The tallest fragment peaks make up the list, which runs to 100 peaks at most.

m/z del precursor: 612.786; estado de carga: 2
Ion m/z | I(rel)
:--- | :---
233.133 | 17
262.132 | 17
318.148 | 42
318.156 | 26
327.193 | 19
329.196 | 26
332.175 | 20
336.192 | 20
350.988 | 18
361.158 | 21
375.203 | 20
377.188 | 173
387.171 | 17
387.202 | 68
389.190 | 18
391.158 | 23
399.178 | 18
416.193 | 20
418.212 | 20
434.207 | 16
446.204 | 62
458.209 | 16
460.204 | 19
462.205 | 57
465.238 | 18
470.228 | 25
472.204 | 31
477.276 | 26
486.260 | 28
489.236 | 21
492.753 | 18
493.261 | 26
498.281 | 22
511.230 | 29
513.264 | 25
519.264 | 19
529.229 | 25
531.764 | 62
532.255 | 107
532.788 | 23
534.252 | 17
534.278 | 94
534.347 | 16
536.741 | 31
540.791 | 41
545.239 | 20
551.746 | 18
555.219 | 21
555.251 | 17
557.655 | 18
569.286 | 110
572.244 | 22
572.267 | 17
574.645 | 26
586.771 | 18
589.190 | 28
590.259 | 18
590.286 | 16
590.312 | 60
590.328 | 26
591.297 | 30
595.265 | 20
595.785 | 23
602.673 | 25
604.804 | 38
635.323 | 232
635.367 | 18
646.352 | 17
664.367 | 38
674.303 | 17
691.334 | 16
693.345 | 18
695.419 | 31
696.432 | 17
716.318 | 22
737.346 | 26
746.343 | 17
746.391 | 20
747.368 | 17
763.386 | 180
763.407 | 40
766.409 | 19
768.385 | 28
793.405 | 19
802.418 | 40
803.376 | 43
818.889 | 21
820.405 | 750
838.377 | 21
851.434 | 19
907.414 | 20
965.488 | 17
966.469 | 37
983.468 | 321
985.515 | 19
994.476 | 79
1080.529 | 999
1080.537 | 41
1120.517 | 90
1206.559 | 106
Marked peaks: 1080.529 -> y9+; 820.405 -> y7+; 983.468 -> y8+; 635.323 -> y5+; 763.386 -> y6+; 377.188 -> internal QTF; 569.286 -> y10++; 532.255 -> y9-NH3++; 534.278 -> y4+; 1120.517 -> y10-NH3+; 994.476 -> b9+; 387.202 -> y3+; 446.204 -> internal PYGQ; 531.764 -> y9-H2O++; 462.205 -> b5+; 803.376 -> y7-NH3+; 318.148 -> internal GPY; 318.156 -> y5++; 572.244 -> b6-H2O+; 489.236 -> b9-NH3++; 838.377 -> b8+; 590.259 -> b6+; 387.171 -> b4-H2O+; 746.343 -> y6-NH3+; 434.207 -> a5+
Interpretation: SGPYGQTFRPD [0.99]
Elemental formula: C54H77N15O18 | Intensity explained: 66% | Cleavages seen: 9 of 10 | Termini: one end was not made by the enzyme

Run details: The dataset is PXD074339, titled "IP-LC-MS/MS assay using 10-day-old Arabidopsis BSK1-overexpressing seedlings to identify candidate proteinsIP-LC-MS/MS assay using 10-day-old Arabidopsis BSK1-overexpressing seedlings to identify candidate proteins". Biological source: Arabidopsis thaliana. Digest: trypsin. Instrument: timsTOF Pro; fragmentation: CID.